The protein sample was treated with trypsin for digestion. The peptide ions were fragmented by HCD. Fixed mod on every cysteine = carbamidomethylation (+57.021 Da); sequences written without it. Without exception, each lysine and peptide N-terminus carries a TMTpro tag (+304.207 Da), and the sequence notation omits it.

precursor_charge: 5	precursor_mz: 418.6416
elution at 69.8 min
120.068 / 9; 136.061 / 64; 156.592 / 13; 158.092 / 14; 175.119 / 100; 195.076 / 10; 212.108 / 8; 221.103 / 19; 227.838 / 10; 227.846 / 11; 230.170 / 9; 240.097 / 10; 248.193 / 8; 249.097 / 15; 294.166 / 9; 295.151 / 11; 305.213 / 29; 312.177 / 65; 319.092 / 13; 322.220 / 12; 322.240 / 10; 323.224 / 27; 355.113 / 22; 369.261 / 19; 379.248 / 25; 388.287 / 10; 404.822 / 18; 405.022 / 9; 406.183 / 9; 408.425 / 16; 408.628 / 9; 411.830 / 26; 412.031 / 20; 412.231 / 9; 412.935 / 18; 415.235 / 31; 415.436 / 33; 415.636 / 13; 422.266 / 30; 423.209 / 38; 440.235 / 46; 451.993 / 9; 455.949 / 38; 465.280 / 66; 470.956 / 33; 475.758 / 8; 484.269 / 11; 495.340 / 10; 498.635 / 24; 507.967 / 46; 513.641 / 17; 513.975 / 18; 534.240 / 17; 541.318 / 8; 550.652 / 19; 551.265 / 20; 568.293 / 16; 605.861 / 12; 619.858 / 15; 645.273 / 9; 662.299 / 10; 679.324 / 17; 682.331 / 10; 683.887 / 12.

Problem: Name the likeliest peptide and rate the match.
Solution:
1. KLREEEQQQHR, probability 0.98

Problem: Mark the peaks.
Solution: 175.12 is y1; 465.28 is b6^3+; 312.18 is y2; 507.97 is b7^3+; 440.24 is y3; 423.21 is y3-17; 415.44 is parent-17^5+ isotope; 415.24 is parent-17^5+; 422.27 is b5^3+; 305.21 is intact tag; 379.25 is b4^3+; 551.27 is y4-17; 369.26 is b1^2+; 550.65 is b8^3+; 679.32 is y5-17; 568.29 is y4; 158.09 is y1-17; 415.64 is parent-17^5+ 2nd isotope; 156.59 is y2^2+; 295.15 is y2-17; 495.34 is b3-17^2+; 294.17 is y2-18; 212.11 is y3-17^2+